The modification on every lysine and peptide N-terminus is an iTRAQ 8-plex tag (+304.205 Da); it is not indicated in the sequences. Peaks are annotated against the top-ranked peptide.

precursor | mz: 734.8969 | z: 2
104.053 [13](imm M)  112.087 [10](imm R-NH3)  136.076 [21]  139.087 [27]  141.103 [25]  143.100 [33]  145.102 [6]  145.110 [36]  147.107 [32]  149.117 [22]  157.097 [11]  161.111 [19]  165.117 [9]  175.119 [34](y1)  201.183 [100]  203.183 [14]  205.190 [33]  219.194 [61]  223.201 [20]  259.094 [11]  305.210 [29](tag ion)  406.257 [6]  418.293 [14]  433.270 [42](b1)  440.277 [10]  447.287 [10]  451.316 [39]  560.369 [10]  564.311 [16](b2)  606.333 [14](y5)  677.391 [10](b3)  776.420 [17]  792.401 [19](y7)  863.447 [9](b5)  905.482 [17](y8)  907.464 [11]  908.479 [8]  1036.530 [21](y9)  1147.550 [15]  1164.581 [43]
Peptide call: QMIGEFLGNR
Estimated confidence: secure, 99%
Molecular formula: C57[13C]7H105N18[15N]O18S
Precursor mass error: -1.3 ppm
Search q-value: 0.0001
Measured neutral mass: 1467.779 Da

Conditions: Sampled organism(s): Acanthochromis polyacanthus. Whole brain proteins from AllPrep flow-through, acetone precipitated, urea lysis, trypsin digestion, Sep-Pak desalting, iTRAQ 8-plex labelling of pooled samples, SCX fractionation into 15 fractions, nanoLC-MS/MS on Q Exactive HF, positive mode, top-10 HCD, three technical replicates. Sample conditions: material: whole brain; time: juvenile, 5 weeks old; extract: protein, tryptic peptides, SCX fractionated; mixed channels: control and elevated CO2 (short-term, long-term, inter-generational) for sensitive and tolerant parental phenotypes. The digesting enzyme was trypsin. Run on Q Exactive HF.